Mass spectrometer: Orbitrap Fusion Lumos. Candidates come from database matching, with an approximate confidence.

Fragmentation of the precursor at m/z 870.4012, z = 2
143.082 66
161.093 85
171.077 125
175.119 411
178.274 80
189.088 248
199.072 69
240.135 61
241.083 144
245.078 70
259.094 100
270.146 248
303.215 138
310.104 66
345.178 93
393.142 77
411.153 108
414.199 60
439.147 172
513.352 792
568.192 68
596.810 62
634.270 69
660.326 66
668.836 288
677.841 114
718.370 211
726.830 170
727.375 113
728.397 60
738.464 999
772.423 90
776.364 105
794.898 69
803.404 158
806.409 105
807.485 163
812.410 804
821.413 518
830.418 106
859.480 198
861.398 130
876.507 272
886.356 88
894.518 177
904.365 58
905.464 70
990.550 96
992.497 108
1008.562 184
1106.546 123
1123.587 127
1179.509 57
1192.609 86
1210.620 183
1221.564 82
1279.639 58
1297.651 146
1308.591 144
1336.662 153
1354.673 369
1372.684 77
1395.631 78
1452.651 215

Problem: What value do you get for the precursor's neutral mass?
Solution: Result 1738.788 Da; calc: (m/z − 1.00728) × 2.

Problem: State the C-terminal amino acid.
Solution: It is arginine (R).

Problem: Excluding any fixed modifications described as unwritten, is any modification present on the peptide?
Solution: Yes. To be listed: phosphorylation on S10.

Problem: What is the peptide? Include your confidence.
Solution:
* STVGSSDNSS[+79.9663]PQPLKR	near certain

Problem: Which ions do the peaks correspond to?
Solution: 161.093 = a2 | 171.077 = b2-H2O | 175.119 = y1 | 189.088 = b2 | 270.146 = b3-H2O | 303.215 = y2 | 345.178 = b4 | 414.199 = b5-H2O | 513.352 = y4 | 634.270 = b7 | 677.841 = y13-H3PO4++ | 726.830 = y13++ | 727.375 = y14-H3PO4++ | 738.464 = y6 | 776.364 = y14++ | 807.485 = y7-H3PO4 | 821.413 = precursor-H3PO4++ | 861.398 = precursor-H2O++ | 894.518 = y8-H3PO4 | 904.365 = b10-H3PO4 | 905.464 = y7 | 992.497 = y8 | 1008.562 = y9-H3PO4 | 1106.546 = y9 | 1123.587 = y10-H3PO4 | 1210.620 = y11-H3PO4 | 1221.564 = y10 | 1297.651 = y12-H3PO4 | 1308.591 = y11 | 1354.673 = y13-H3PO4 | 1395.631 = y12 | 1452.651 = y13

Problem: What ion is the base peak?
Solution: The ion observed at m/z 738.464 is y6. It represents the last 6 residues (PQPLKR), charge 1+.

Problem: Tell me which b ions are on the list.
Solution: b2, b4 and b7.